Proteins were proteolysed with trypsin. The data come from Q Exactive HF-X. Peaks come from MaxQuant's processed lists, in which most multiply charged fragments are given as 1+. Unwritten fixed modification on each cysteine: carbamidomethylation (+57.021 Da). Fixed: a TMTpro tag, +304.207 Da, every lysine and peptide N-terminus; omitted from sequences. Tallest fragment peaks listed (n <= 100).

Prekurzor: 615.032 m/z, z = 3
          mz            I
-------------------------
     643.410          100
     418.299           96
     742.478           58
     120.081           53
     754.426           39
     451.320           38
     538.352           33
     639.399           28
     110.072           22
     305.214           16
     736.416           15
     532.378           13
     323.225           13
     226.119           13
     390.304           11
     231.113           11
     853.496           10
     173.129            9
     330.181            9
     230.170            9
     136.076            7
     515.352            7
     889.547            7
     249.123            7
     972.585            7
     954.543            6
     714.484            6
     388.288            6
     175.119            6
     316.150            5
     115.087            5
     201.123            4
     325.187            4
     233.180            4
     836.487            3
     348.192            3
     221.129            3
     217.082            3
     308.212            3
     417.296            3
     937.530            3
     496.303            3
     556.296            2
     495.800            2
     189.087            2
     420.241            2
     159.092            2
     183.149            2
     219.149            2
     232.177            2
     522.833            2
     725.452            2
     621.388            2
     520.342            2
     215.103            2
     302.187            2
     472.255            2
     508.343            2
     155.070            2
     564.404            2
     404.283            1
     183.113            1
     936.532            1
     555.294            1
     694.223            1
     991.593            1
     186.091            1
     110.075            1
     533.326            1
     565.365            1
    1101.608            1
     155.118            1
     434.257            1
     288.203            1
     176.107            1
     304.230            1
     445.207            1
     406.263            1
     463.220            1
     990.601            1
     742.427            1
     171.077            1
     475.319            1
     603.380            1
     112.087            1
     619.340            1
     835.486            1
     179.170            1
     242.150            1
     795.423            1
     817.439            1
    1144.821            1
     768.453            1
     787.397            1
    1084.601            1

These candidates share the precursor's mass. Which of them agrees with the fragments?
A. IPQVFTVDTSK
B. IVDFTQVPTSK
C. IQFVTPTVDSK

A - IPQVFTVDTSK.

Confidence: 99%
Assigned peaks:
m/z 120.08: F immonium
m/z 171.08: int. TS-18
m/z 173.13: int. TV-28
m/z 183.11: int. TV-18
m/z 189.09: int. TS
m/z 201.12: int. TV
m/z 215.10: int. VD
m/z 217.08: int. DT
m/z 221.13: int. FT-28
m/z 226.12: int. PQ
m/z 231.11: int. FT-18
m/z 249.12: int. FT
m/z 305.21: tag ion
m/z 316.15: int. TVD
m/z 325.19: int. PQV
m/z 330.18: int. VFT-18
m/z 348.19: int. VFT
m/z 390.30: a1
m/z 418.30: b1
m/z 451.32: y1
m/z 463.22: int. FTVD
m/z 472.26: int. PQVF
m/z 515.35: b2
m/z 520.34: y2-18
m/z 538.35: y2
m/z 621.39: y3-18
m/z 639.40: y3
m/z 643.41: b3
m/z 714.48: a4
m/z 725.45: b4-17
m/z 736.42: y4-18
m/z 742.48: b4
m/z 754.43: y4
m/z 835.49: y5-18
m/z 853.50: y5
m/z 889.55: b5
m/z 936.53: y6-18
m/z 954.54: y6
m/z 972.59: b6-18
m/z 990.60: b6
m/z 1101.61: y7